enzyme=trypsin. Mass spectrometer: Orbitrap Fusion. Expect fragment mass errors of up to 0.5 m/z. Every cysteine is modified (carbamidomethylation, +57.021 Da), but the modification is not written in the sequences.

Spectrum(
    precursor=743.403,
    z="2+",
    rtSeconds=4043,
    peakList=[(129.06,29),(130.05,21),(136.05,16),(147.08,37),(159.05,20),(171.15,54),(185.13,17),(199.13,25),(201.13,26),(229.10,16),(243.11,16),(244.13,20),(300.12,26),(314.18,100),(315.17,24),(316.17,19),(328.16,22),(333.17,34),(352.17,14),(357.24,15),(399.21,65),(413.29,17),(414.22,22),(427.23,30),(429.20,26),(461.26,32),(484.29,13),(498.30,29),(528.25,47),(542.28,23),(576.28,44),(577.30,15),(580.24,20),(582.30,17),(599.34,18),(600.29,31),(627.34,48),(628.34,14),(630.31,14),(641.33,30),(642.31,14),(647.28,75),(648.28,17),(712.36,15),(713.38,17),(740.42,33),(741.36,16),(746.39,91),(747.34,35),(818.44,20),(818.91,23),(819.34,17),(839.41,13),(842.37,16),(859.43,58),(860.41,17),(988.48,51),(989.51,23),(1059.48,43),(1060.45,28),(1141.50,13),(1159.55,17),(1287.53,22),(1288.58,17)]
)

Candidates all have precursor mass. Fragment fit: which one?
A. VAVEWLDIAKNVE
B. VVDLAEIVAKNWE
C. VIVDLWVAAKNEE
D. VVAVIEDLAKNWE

The answer is B, VVDLAEIVAKNWE. Matched b and y ions: 2 for A, 14 for B, 2 for C and 6 for D.

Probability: 99%
Explained peaks:
imm. W 159.05
a2 171.15
b2 199.13
b3 314.18
a4 399.21
b4 427.23
b5 498.30
y4 576.28
y4 M+1 577.30
a6 599.34
b6 627.34
b6 M+1 628.34
y5-NH3 630.31
y5 647.28
y5 M+1 648.28
b7 740.42
b7 M+1 741.36
y6 746.39
y6 M+1 747.34
b8 839.41
y7 859.43
y7 M+1 860.41
y8 988.48
y8 M+1 989.51
y9 1059.48
y9 M+1 1060.45
y11 1287.53
y11 M+1 1288.58